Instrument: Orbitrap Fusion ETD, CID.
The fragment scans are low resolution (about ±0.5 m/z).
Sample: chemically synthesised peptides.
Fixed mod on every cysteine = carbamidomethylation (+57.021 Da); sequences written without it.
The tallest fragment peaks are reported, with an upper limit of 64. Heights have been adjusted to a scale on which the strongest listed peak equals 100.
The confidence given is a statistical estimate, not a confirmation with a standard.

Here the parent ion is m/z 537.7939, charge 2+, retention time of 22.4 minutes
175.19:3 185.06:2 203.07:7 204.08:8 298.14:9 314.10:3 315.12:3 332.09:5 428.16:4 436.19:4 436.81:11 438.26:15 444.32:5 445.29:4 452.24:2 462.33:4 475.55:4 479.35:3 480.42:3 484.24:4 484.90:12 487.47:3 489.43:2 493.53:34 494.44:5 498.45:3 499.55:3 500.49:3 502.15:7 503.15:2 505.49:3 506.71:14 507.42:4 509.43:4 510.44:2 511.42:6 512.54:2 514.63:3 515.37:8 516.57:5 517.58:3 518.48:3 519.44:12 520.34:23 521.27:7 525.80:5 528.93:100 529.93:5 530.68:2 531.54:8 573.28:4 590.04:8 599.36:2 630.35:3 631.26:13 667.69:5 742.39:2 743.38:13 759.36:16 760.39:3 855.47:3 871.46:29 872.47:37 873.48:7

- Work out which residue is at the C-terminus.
  A = alanine.

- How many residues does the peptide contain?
  It contains 10 residues.

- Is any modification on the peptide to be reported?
  Nope.

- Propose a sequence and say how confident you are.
  1) TTLKEGLQNA (confidence 99%)

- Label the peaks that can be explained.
  - prec-H2O++, 528.93
- y8+, 872.47
- b9++, 493.53
- b8+, 871.46
- y7+, 759.36
- y6+, 631.26
- b7+, 743.38
- y8++, 436.81
- b3-H2O+, 298.14
- y2+, 204.08
- y8+ 13C, 873.48
- y5+, 502.15
- b2+, 203.07
- b4+, 444.32
- y3+, 332.09
- b5+, 573.28
- b6+, 630.35
- y8-NH3+, 855.47
- y3-NH3+, 315.12
- y3-H2O+, 314.10
- y7+ 13C, 760.39
- y5+ 13C, 503.15
- y7-NH3+, 742.39
- b2-H2O+, 185.06

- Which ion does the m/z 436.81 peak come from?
  m/z 436.81, ion y8++, the last 8 residues (LKEGLQNA), charge 2+.

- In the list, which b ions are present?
  b2, b4, b5, b6, b7, b8 and b9.

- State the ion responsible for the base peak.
  At m/z 528.93 the ion is prec-H2O++, which denotes the whole peptide after loss of water.

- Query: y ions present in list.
  y2, y3, y5, y6, y7 and y8.